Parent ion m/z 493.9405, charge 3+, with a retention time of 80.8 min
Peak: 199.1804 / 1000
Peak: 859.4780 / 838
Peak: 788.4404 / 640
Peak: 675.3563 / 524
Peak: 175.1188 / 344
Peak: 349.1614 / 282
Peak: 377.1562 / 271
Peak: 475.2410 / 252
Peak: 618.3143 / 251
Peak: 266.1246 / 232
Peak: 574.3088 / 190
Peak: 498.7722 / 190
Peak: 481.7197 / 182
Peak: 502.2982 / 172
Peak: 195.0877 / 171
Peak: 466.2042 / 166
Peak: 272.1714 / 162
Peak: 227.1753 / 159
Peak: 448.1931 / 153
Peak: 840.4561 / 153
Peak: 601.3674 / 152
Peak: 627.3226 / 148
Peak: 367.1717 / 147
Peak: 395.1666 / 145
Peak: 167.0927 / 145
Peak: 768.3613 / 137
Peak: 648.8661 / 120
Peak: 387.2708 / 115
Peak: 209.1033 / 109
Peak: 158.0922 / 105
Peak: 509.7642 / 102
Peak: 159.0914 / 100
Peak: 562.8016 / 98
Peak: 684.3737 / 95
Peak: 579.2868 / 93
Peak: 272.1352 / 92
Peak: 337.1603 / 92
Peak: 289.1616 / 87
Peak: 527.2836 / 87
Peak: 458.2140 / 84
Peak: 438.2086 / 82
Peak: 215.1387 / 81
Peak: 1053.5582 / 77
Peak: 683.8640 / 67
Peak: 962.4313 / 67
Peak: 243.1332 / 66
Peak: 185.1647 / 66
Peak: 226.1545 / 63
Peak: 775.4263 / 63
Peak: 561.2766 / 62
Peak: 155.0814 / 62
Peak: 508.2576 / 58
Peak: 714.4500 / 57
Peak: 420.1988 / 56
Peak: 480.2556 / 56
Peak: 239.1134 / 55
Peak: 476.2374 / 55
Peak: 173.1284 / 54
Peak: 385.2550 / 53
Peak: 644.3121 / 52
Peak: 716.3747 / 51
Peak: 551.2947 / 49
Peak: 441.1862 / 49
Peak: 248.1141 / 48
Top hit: LIEAGHALTVWNR
Match probability: 99%
Mods: none | Elemental formula: C67H106N20O18 | Monoisotopic mass: 1478.7994 Da | Intensity explained: 64% | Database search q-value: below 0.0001 | Stretches of unproven order: none
Identified fragments: 175.1188 = y1+ | 289.1616 = y2+ | 475.2410 = y3+ | 574.3088 = y4+ | 675.3563 = y5+ | 788.4404 = y6+ | 859.4780 = y7+ | 498.7722 = y8++ | 1053.5582 = y9+ | 527.2836 = y9++ | 562.8016 = y10++ | 627.3226 = y11++ | 683.8640 = y12++ | 227.1753 = b2+ | 158.0922 = y1-NH3+ | 272.1352 = y2-NH3+ | 458.2140 = y3-NH3+ | 618.3143 = y11-H2O++ | 199.1804 = a2+ | 167.0927 = internal GH-CO | 195.0877 = internal GH | 209.1033 = internal HA | 215.1387 = internal LT | 243.1332 = internal IE | 266.1246 = internal AGH | 337.1603 = internal AGHA | 395.1666 = internal EAGH | 159.0914 = imm W

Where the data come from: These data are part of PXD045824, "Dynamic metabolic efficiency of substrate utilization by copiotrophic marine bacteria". The study's record names Alteromonas macleodii and Ruegeria pomeroyi DSS-3. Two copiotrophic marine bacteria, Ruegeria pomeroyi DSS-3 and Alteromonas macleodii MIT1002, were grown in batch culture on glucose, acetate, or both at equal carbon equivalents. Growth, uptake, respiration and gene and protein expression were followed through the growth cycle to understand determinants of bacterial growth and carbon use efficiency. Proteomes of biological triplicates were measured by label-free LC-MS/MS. Sample conditions: strain: DSS-3; material: cells; medium: glucose + acetate. Proteolysis was carried out with trypsin. Recorded on Orbitrap Fusion.